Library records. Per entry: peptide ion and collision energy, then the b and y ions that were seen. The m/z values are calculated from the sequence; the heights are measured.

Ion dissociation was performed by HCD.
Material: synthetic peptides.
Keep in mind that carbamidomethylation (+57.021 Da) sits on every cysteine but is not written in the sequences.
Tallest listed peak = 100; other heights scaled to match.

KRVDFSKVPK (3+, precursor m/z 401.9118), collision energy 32
(147.113 29) = y1,(244.166 100) = y2,(250.153 10) = b4(2+),(279.684 7) = y5(2+),
(285.203 5) = b2,(343.234 21) = y3,(353.218 22) = y6(2+),(431.251 26) = b7(2+),
(471.329 7) = y4,(480.785 27) = b8(2+),(499.299 40) = b4,(538.317 5) = y9(2+),
(558.361 13) = y5,(646.367 10) = b5,(733.399 18) = b6,(861.494 11) = b7

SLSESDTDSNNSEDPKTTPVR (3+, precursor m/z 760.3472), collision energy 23
(175.119 2) = y1,(201.123 45) = b2,(288.155 16) = b3,(371.240 4) = y3,
(399.745 26) = y7(2+),(417.198 9) = b4,(457.259 3) = y8(2+),(472.288 3) = y4,
(504.230 4) = b5,(521.780 1) = y9(2+),(565.296 4) = y10(2+),(573.336 4) = y5,
(619.257 5) = b6,(622.318 4) = y11(2+),(679.339 9) = y12(2+),(720.305 3) = b7,
(722.855 25) = y13(2+),(780.368 31) = y14(2+),(798.483 39) = y7,(830.892 38) = y15(2+),
(835.332 2) = b8,(888.406 42) = y16(2+),(913.510 2) = y8,(931.922 94) = y17(2+),
(996.443 29) = y18(2+),(1039.959 100) = y19(2+),(1129.585 1) = y10,(1481.551 2) = b14

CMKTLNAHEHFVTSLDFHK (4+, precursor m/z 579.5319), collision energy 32
(147.113 27) = y1,(284.172 26) = y2,(292.078 8) = b2,(330.179 2) = y5(2+),
(373.695 7) = y6(2+),(408.187 11) = b10(3+),(410.196 8) = b7(2+),(424.219 7) = y7(2+),
(431.240 22) = y3,(457.210 11) = b11(3+),(478.726 2) = b8(2+),(490.232 9) = b12(3+),
(523.915 3) = b13(3+),(543.247 16) = b9(2+),(546.267 33) = y4,(611.776 100) = b10(2+),
(659.351 23) = y5,(675.350 4) = y17(3+),(685.311 49) = b11(2+),(734.845 13) = b12(2+),
(746.383 42) = y6,(819.385 8) = b7,(847.431 59) = y7,(946.499 8) = y8,
(1085.487 7) = b9

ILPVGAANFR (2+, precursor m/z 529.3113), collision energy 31
(175.119 2) = y1,(227.175 12) = b2,(416.227 100) = y8(2+),(436.230 2) = y3,
(472.769 4) = y9(2+),(507.267 5) = y4,(578.305 4) = y5,(635.326 70) = y6,
(734.394 17) = y7,(831.447 43) = y8

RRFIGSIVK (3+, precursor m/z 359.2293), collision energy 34
(147.113 23) = y1,(157.108 2) = b2(2+),(230.643 1) = b3(2+),(246.181 5) = y2,
(287.185 2) = b4(2+),(313.210 1) = b2,(315.695 8) = b5(2+),(359.211 100) = b6(2+),
(415.753 28) = b7(2+),(465.288 4) = b8(2+),(503.319 2) = y5,(630.383 4) = b5,
(717.415 9) = b6,(830.500 7) = b7

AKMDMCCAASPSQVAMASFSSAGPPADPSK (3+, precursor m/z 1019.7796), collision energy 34
(147.113 10) = y1,(200.139 9) = b2,(234.145 15) = y2,(331.198 86) = y3,
(446.225 24) = y4,(517.262 6) = y5,(563.711 5) = b10(2+),(577.247 7) = b5,
(614.314 22) = y6,(655.753 5) = b12(2+),(711.367 100) = y7,(719.783 6) = b13(2+),
(737.278 5) = b6,(768.389 86) = y8,(804.836 10) = b15(2+),(839.426 22) = y9,
(897.309 5) = b7,(926.458 27) = y10,(968.346 19) = b8,(1013.490 37) = y11,
(1039.383 21) = b9,(1126.415 39) = b10,(1160.558 15) = y12,(1247.590 22) = y13,
(1318.627 13) = y14,(1438.558 7) = b13,(1449.668 7) = y15,(1520.705 7) = y16

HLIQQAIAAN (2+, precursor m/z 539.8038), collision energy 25
(133.061 100) = y1,(204.098 56) = y2,(251.150 4) = b2,(275.135 37) = y3,
(310.679 12) = b5(2+),(346.198 67) = b6(2+),(364.234 4) = b3,(388.219 7) = y4,
(402.740 97) = b7(2+),(438.259 83) = b8(2+),(459.256 2) = y5,(473.777 7) = b9(2+),
(492.293 6) = b4,(620.352 13) = b5,(691.389 62) = b6,(804.473 60) = b7,
(875.510 54) = b8,(946.547 39) = b9

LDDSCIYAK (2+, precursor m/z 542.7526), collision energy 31
(147.113 12) = y1,(218.150 16) = y2,(229.118 35) = b2,(344.145 8) = b3,
(381.213 38) = y3,(431.177 2) = b4,(494.297 11) = y4,(591.208 7) = b5,
(654.328 15) = y5,(741.360 30) = y6,(856.387 81) = y7,(971.414 100) = y8

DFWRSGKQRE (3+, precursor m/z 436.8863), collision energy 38
(148.060 8) = y1,(263.103 1) = b2,(304.162 5) = y2,(352.688 2) = y6(2+),
(430.738 17) = y7(2+),(432.220 16) = y3,(523.778 100) = y8(2+),(560.315 4) = y4,
(597.312 13) = y9(2+),(617.337 7) = y5,(704.369 18) = y6

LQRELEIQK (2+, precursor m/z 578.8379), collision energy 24
(147.113 47) = y1,(242.150 8) = b2,(275.171 32) = y2,(385.214 9) = b6(2+),
(388.255 35) = y3,(441.756 8) = b7(2+),(505.785 11) = b8(2+),(527.294 8) = b4,
(769.420 92) = b6,(882.504 100) = b7,(1010.563 86) = b8

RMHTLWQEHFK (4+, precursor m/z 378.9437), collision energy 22
(147.113 5) = y1,(213.108 12) = b3(2+),(216.124 2) = y3(2+),(263.631 16) = b4(2+),
(288.149 26) = b2,(294.181 9) = y2,(320.173 2) = b5(2+),(363.522 5) = y8(3+),
(407.198 5) = b9(3+),(413.213 5) = b6(2+),(425.208 16) = b3,(431.240 7) = y3,
(437.714 65) = y6(2+),(456.221 9) = b10(3+),(477.242 5) = b7(2+),(494.256 12) = y7(2+),
(526.255 5) = b4,(541.764 2) = b8(2+),(544.780 7) = y8(2+),(560.283 23) = y4,
(613.309 100) = y9(2+),(639.340 2) = b5,(678.830 56) = y10(2+),(688.341 5) = y5,
(874.421 21) = y6

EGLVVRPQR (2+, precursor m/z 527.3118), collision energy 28
(175.119 25) = y1,(187.071 8) = b2,(300.155 15) = b3,(377.738 2) = y6(2+),
(399.224 6) = b4,(400.230 23) = y3,(434.280 2) = y7(2+),(462.791 100) = y8(2+),
(498.292 2) = b5,(556.331 2) = y4,(654.393 9) = b6,(655.400 5) = y5,
(754.468 2) = y6,(879.505 21) = b8

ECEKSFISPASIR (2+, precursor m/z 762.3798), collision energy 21
(175.119 11) = y1,(290.081 8) = b2,(419.123 24) = b3,(543.325 37) = y5,
(547.218 22) = b4,(553.322 15) = y10(2+),(617.843 26) = y11(2+),(630.357 90) = y6,
(634.250 30) = b5,(697.858 41) = y12(2+),(743.441 36) = y7,(781.319 17) = b6,
(890.509 51) = y8,(894.403 41) = b7,(977.541 100) = y9,(981.435 21) = b8,
(1105.636 19) = y10

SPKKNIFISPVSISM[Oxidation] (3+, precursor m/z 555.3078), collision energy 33
(157.097 8) = b3(2+),(166.053 86) = y1,(185.092 9) = b2,(253.085 100) = y2,
(313.187 3) = b3,(366.169 3) = y3,(408.242 5) = b7(2+),(441.282 1) = b4,
(453.201 3) = y4,(464.784 4) = b8(2+),(508.300 10) = b9(2+),(556.827 8) = b10(2+),
(606.361 11) = b11(2+),(649.323 2) = y6,(649.877 11) = b12(2+),(668.409 6) = b6,
(706.419 2) = b13(2+),(815.477 4) = b7,(928.561 8) = b8,(1015.594 11) = b9,
(1298.747 2) = b12